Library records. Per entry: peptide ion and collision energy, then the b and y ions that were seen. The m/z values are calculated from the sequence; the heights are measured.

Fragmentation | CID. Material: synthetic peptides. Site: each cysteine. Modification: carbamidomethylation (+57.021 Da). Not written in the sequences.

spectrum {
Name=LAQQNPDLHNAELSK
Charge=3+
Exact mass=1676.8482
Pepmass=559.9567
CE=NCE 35
#ProductMz|norm. int. [%]|assignment
174.118|1|y3++
185.128|8|b2
234.145|1|y2
274.158|1|y5++
313.187|8|b3
331.179|1|y6++
347.229|3|y3
399.709|7|y7++
441.246|5|b4
456.251|61|y8++
476.271|2|y4
509.259|2|b9++
513.764|4|y9++
547.309|3|y5
555.289|1|b5
566.281|2|b10++
601.799|1|b11++
619.312|49|y11++
652.341|1|b6
661.352|10|y6
666.321|3|b12++
683.341|65|y12++
722.863|2|b13++
747.371|100|y13++
767.368|16|b7
798.410|5|y7
880.452|1|b8
911.495|2|y8
1026.521|1|y9
1123.574|3|y10
1131.554|1|b10
1202.591|1|b11
1237.617|1|y11
1331.634|1|b12
}

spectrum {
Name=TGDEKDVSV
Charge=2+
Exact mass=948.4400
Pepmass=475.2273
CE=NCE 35
#ProductMz|norm. int. [%]|assignment
159.076|17|b2
205.118|49|y2
266.124|1|b5++
274.103|15|b3
274.158|15|y5++
304.187|3|y3
323.638|1|b6++
373.172|2|b7++
396.193|3|y7++
403.146|17|b4
416.688|34|b8++
419.214|2|y4
531.241|4|b5
547.309|16|y5
646.268|7|b6
676.351|20|y6
745.336|100|b7
791.378|35|y7
832.368|89|b8
848.400|8|y8
}

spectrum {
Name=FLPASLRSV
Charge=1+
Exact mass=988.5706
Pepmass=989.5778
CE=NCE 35
#ProductMz|norm. int. [%]|assignment
358.213|1|b3
361.219|5|y3
429.250|6|b4
474.303|8|y4
516.282|8|b5
561.336|12|y5
629.366|11|b6
632.373|2|y6
729.425|39|y7
785.467|100|b7
842.509|11|y8
872.499|54|b8
}

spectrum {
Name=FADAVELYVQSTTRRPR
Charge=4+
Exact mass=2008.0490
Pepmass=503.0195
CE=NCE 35
#ProductMz|norm. int. [%]|assignment
143.429|1|y3+++
175.119|1|y1
195.463|1|y4+++
219.113|4|b2
229.145|1|y5+++
272.172|1|y2
291.839|1|y7+++
334.140|1|b3
334.525|1|y8+++
343.214|1|y5++
367.548|1|y9+++
393.738|1|y6++
405.177|1|b4
421.902|1|y10+++
428.273|1|y3
437.254|1|y7++
459.597|1|y11+++
501.284|1|y8++
535.634|5|y13+++
550.818|2|y9++
559.313|8|y14+++
579.969|1|b15+++
584.374|1|y4
597.655|100|y15+++
612.320|1|b16+++
621.334|32|y16+++
632.349|4|y10++
633.288|1|b6
685.422|1|y5
688.891|3|y11++
746.372|1|b7
753.413|4|y12++
786.469|1|y6
791.399|1|b14++
802.947|1|y13++
838.466|1|y14++
869.450|1|b15++
873.501|1|y7
909.435|1|b8
1008.504|1|b9
}

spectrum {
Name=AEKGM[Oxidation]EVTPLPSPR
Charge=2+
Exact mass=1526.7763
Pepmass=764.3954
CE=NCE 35
#ProductMz|norm. int. [%]|assignment
272.172|6|y2
329.182|4|b3
359.204|4|y3
381.179|1|b7++
384.224|1|y7++
386.203|3|b4
456.257|52|y4
480.229|1|b9++
498.280|1|y9++
533.239|8|b5
569.341|6|y5
571.797|1|y10++
585.297|1|b11++
600.308|2|y11++
628.813|1|b12++
662.281|18|b6
664.356|100|y12++
666.393|95|y6
677.340|3|b13++
767.441|7|y7
862.398|26|b8
866.509|30|y8
959.450|2|b9
995.552|20|y9
1072.534|31|b10
1142.587|9|y10
1169.587|2|b11
1199.609|40|y11
1256.619|5|b12
1327.704|2|y12
1353.672|1|b13
}

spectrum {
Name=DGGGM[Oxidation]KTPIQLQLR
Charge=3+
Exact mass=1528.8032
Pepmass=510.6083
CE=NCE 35
#ProductMz|norm. int. [%]|assignment
173.056|3|b2
175.119|4|y1
208.634|1|y3++
230.077|3|b3
265.176|4|y4++
287.099|4|b4
288.203|12|y2
329.206|15|y5++
332.142|6|b7++
380.668|13|b8++
385.748|1|y6++
416.262|31|y3
434.134|29|b5
434.274|29|y7++
437.210|35|b9++
484.798|6|y8++
501.240|25|b10++
529.346|66|y4
548.846|32|y9++
557.782|13|b11++
562.229|3|b6
622.363|17|y10++
650.874|18|y11++
657.404|100|y5
663.277|26|b7
678.353|5|b13++
679.385|16|y12++
707.895|1|y13++
760.329|1|b8
770.488|4|y6
867.541|6|y7
873.413|12|b9
968.589|1|y8
1001.472|3|b10
1114.556|1|b11
}

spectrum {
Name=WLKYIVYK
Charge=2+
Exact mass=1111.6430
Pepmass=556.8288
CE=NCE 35
#ProductMz|norm. int. [%]|assignment
296.168|1|b4++
300.171|15|b2
310.176|17|y2
343.200|1|y5++
352.710|1|b5++
402.244|3|b6++
407.247|9|y6++
409.245|9|y3
428.266|2|b3
463.789|3|y7++
483.776|1|b7++
522.329|8|y4
591.329|4|b4
685.392|52|y5
704.413|6|b5
803.481|20|b6
813.487|100|y6
926.571|17|y7
966.545|13|b7
}

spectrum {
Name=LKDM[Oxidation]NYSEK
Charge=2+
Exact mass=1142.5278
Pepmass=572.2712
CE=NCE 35
#ProductMz|norm. int. [%]|assignment
242.186|14|b2
252.628|1|b4++
263.629|1|y4++
276.155|4|y2
357.213|8|b3
363.187|11|y3
391.181|2|b6++
394.168|2|y6++
434.697|2|b7++
499.218|10|b8++
504.249|8|b4
515.729|75|y8++
526.251|18|y4
618.292|6|b5
640.294|5|y5
781.355|8|b6
787.329|20|y6
868.387|6|b7
902.356|100|y7
997.430|20|b8
1030.451|2|y8
}

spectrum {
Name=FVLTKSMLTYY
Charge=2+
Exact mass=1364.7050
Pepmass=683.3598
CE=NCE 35
#ProductMz|norm. int. [%]|assignment
247.144|36|b2
295.189|1|b5++
345.145|68|y2
360.228|17|b3
404.225|1|b7++
446.192|30|y3
453.225|1|y7++
461.276|18|b4
511.291|4|b9++
559.276|22|y4
560.291|26|y9++
589.371|23|b5
592.823|74|b10++
609.826|2|y10++
676.403|5|b6
690.317|3|y5
777.349|11|y6
807.443|32|b7
905.444|26|y7
920.527|90|b8
1006.491|50|y8
1021.575|93|b9
1119.575|100|y9
1184.638|34|b10
1218.644|1|y10
}

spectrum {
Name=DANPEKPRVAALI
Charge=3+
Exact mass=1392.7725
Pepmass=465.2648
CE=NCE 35
#ProductMz|norm. int. [%]|assignment
132.102|1|y1
187.071|2|b2
245.186|4|y2
301.114|4|b3
316.223|1|y3
321.719|1|y6++
328.156|1|b6++
370.245|1|y7++
376.682|1|b7++
387.260|1|y4
398.167|1|b4
454.733|1|b8++
486.329|1|y5
498.814|1|y9++
504.267|1|b9++
527.210|1|b5
539.786|5|b10++
604.362|10|y11++
631.846|100|b12++
639.880|1|y12++
642.430|1|y6
655.305|1|b6
739.482|1|y7
752.357|1|b7
867.577|1|y8
908.458|1|b8
996.620|1|y9
1078.564|1|b10
}

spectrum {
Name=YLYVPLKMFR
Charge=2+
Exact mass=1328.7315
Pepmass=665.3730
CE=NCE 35
#ProductMz|norm. int. [%]|assignment
277.155|16|b2
322.187|1|y2
347.707|1|y5++
396.233|12|y6++
439.263|1|b7++
440.218|34|b3
445.768|5|y7++
453.228|4|y3
527.299|15|y8++
539.286|7|b4
578.317|1|b9++
581.323|5|y4
583.841|5|y9++
636.339|2|b5
694.407|2|y5
749.423|1|b6
791.460|100|y6
877.518|1|b7
890.528|17|y7
1008.559|1|b8
1053.591|25|y8
1155.627|2|b9
1166.675|1|y9
}